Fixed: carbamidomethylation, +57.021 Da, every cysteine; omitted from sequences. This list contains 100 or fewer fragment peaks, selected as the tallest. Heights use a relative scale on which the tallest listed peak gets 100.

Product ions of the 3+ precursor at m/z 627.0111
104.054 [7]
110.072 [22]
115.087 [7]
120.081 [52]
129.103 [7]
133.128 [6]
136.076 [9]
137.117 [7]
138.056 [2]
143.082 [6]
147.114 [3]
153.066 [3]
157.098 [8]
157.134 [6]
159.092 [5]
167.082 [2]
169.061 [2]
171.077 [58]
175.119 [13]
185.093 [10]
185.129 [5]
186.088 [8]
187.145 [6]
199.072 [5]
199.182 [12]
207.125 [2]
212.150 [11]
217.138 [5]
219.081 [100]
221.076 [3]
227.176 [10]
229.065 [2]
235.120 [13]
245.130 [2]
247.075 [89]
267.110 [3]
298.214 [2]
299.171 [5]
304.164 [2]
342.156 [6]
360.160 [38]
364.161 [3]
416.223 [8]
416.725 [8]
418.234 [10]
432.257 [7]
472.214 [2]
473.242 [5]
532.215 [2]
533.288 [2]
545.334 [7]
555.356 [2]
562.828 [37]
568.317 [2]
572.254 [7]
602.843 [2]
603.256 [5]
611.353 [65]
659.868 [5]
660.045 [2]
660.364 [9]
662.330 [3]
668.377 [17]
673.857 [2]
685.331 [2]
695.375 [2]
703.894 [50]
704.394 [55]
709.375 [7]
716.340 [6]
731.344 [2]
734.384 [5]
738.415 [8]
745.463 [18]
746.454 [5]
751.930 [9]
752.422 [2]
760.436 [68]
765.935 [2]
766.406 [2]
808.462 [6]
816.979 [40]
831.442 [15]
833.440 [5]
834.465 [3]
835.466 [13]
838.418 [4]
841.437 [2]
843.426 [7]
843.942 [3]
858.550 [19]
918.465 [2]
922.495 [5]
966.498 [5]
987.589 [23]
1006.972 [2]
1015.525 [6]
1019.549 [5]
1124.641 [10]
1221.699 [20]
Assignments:
- y1, 175.119
- y2, 304.164
- y3, 432.257
- y6, 745.463
- y7, 858.550
- y8, 987.589
- y9, 1124.641
- y9^2, 562.828
- y10, 1221.699
- y10^2, 611.353
- y11^2, 668.377
- y12^2, 703.894
- y13^2, 760.436
- y14^2, 816.979
- b2, 247.075
- b3, 360.160
- b4, 473.242
- y10-17^2, 602.843
- y11-17^2, 659.868
- y12-17^2, 695.375
- y13-17^2, 751.930
- y14-17^2, 808.462
- b2-18, 229.065
- b15-18^2, 843.942
- a2, 219.081
- int. LA-28, 157.134
- int. LA, 185.129
- int. AN, 186.088
- int. LL-28, 199.182
- int. PH-28, 207.125
- int. LL, 227.176
- int. PH, 235.120
- int. HE, 267.110
- int. LLA, 298.214
- int. LAN, 299.171
- int. PHE, 364.161
- imm. M, 104.054
- imm. H, 110.072
- y12^2+i, 704.394
Peptide: DMLLANPHELSLLKER - high
Modifications: none | Monoisotopic mass: 1878.0033 Da | Explained intensity: 66% | Cleavages seen: 12 of 15 | Species: Homo sapiens | Order not shown by the fragments: D1-M2, S11-L13

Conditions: Sample from Homo sapiens. Sample conditions: extract: whole proteome; method: triplex SILAC (light/medium/heavy), basic reversed-phase fractionation, Q Exactive; silac mix: light DMSO, medium lenalidomide 1 uM, heavy lenalidomide 10 uM; fraction: 13. Proteins were digested with trypsin. Fragmentation was carried out by HCD.